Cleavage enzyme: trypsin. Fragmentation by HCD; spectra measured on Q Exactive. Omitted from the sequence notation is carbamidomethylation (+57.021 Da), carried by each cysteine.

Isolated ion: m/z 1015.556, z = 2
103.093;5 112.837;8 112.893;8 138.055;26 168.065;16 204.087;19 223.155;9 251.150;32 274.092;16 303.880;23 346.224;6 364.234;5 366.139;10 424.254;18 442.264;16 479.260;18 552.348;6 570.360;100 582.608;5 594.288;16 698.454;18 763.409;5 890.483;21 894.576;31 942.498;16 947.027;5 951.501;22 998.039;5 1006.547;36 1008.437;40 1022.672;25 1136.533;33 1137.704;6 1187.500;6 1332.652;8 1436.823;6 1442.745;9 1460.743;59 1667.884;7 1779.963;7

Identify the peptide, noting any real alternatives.
* HLLDDNGQDKPVKPPTKK - 99%

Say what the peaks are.
223.155 [a2]; 251.150 [b2]; 346.224 [b3-18]; 364.234 [b3]; 424.254 [internal-KPPT]; 479.260 [b4]; 552.348 [y5-18]; 570.360 [y5]; 594.288 [b5]; 698.454 [y6]; 890.483 [y16(2+)]; 894.576 [y8]; 942.498 [b17(2+)]; 947.027 [y17(2+)]; 1006.547 [parent-18(2+)]; 1008.437 [b9]; 1022.672 [y9]; 1136.533 [b10]; 1137.704 [y10]; 1332.652 [b12]; 1436.823 [y13]; 1442.745 [b13-18]; 1460.743 [b13]; 1779.963 [y16]

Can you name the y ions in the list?
y5, y6, y8, y9, y10, y13, y16 and y17.

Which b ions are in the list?
b2, b3, b4, b5, b9, b10, b12, b13 and b17.

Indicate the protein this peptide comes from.
Calpastatin (CAST, P20810), residues 620 to 637.